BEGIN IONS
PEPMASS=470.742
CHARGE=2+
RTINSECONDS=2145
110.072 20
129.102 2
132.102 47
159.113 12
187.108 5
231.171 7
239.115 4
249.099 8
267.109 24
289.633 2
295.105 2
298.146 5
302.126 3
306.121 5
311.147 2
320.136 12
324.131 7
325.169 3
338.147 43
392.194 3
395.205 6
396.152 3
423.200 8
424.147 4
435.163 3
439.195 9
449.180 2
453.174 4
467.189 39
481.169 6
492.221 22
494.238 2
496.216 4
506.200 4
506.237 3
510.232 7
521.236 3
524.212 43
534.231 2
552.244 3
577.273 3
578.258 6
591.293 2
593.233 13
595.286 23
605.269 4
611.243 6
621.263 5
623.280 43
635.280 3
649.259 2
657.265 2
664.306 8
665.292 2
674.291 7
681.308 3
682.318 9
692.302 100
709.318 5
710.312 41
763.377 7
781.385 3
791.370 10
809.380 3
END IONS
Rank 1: AEHEGVSVL
How sure: 99%
Could also be: none
Molecular formula: C40H65N11O15; Calculated mass: 939.4662 Da; Matched intensity: 77%; Cleavages seen: 6 of 8; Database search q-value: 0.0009; Precursor neutral mass: 939.469 Da
Identified fragments: 132.102 = y1, 231.171 = y2, 338.147 = b3, 467.189 = b4, 524.212 = b5, 623.280 = b6, 710.312 = b7, 809.380 = b8, 320.136 = b3-H2O, 449.180 = b4-H2O, 506.200 = b5-H2O, 605.269 = b6-H2O, 692.302 = b7-H2O, 791.370 = b8-H2O, 439.195 = a4, 496.216 = a5, 595.286 = a6, 682.318 = a7, 781.385 = a8, 159.113 = int. VS-CO, 187.108 = int. VS, 239.115 = int. EH-CO, 249.099 = int. EH-H2O, 267.109 = int. EH, 306.121 = int. HEG-H2O, 324.131 = int. HEG, 396.152 = int. EHE, 423.200 = int. HEGV, 453.174 = int. EHEG, 110.072 = immonium H

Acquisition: Derived from Homo sapiens. These are peptides measured without any protease digest. MS used: Orbitrap Fusion.